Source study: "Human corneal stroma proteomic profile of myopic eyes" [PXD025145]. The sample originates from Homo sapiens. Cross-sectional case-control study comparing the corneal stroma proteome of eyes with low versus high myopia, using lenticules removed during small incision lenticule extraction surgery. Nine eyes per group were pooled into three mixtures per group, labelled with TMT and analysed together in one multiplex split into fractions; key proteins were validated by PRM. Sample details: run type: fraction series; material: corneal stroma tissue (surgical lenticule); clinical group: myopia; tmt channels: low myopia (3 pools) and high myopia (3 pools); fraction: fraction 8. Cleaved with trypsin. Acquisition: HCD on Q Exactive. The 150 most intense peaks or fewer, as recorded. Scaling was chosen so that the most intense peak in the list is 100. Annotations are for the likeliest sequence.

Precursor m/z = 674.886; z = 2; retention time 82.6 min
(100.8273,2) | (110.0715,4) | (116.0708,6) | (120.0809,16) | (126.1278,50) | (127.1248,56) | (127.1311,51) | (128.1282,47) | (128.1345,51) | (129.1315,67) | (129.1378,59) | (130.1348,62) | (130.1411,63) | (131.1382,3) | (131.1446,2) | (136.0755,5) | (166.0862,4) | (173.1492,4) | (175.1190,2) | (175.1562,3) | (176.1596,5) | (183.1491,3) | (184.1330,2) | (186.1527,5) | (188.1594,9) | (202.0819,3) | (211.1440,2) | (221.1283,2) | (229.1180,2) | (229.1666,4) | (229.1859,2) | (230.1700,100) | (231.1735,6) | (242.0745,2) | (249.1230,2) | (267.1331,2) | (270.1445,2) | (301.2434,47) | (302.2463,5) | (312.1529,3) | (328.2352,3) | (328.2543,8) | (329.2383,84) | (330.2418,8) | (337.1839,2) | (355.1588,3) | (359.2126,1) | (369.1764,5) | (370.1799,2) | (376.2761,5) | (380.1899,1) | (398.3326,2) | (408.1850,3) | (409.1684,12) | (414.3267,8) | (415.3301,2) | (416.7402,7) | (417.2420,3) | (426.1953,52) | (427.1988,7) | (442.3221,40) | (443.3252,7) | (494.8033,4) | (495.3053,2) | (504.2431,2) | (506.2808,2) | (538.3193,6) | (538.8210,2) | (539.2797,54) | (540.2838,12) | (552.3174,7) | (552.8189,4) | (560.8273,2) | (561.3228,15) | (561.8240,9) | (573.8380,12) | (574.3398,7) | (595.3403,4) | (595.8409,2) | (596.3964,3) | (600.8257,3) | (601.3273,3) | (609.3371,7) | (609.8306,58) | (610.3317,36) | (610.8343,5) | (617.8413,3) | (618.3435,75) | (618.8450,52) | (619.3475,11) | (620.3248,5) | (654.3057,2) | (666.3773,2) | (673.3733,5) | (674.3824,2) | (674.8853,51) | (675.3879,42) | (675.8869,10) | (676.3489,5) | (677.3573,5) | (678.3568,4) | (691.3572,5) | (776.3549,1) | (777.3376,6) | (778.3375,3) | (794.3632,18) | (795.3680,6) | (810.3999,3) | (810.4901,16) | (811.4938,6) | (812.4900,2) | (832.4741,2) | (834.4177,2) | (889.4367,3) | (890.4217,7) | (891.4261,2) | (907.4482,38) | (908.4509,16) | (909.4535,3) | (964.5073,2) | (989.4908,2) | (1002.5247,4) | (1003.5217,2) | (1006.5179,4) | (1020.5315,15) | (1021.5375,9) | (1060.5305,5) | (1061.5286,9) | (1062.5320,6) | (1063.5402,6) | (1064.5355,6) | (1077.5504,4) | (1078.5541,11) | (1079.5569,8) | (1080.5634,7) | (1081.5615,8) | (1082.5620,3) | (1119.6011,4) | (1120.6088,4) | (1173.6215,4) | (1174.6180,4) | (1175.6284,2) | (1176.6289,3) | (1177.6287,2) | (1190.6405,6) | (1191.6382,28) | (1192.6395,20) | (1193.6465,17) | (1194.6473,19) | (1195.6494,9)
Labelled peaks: no ion series assigned
Candidate: not identified